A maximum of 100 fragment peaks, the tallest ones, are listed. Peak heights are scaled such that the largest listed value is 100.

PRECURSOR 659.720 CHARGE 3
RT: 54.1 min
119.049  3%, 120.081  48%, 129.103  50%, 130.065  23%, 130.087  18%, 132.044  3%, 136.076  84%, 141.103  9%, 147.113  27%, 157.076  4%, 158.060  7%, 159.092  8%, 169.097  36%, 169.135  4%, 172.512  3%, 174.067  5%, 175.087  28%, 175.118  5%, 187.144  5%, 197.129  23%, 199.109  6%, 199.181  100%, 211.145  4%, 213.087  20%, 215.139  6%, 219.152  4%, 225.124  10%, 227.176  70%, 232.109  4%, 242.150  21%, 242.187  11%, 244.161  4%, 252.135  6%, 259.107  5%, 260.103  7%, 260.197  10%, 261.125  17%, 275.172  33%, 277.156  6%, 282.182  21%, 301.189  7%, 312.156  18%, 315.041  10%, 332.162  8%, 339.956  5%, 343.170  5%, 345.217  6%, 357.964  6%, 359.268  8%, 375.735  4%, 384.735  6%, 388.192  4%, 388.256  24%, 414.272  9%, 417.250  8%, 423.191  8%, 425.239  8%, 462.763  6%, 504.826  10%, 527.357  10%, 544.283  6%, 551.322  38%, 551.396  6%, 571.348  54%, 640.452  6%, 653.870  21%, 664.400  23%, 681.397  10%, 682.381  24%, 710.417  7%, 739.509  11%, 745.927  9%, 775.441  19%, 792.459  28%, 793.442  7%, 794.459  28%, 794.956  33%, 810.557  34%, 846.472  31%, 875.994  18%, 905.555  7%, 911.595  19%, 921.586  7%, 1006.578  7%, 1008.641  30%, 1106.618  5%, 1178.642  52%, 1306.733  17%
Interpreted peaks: 129.103 [y1-H2O], 130.087 [y1-NH3], 136.076 [immonium Y], 141.103 [internal PA-CO], 147.113 [y1], 169.097 [internal PA], 187.144 [internal TI-CO], 197.129 [internal TI-H2O], 199.181 [a2], 215.139 [internal TI], 227.176 [b2], 242.150 [internal IQ], 242.187 [internal IK], 261.125 [internal YP], 275.172 [y3], 277.156 [internal LY], 282.182 [internal PAI], 332.162 [internal YPA], 388.256 [y4], 551.322 [y5], 653.870 [y12++], 664.400 [y6], 710.417 [y13++], 745.927 [y14++], 775.441 [y7-NH3], 792.459 [y7], 794.459 [y15++], 794.956 [y15++ iso1], 875.994 [y16++], 905.555 [y8], 1006.578 [y9], 1178.642 [y11], 1306.733 [y12]
Putative peptide: LLYPAIKGDTIQLYLGAK
Confidence in the match: 99%
Close rivals: none close
PTMs: none
Formula: C94H153N21O25
Share of listed intensity explained: 59%
Bond coverage: 14 of 17
From protein: BPI fold-containing family B member 1 (BPIFB1, Q8TDL5)
Protein positions: 234-251
Precursor neutral mass: 1976.138 Da

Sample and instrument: Derived from Homo sapiens. Fragmentation used: HCD.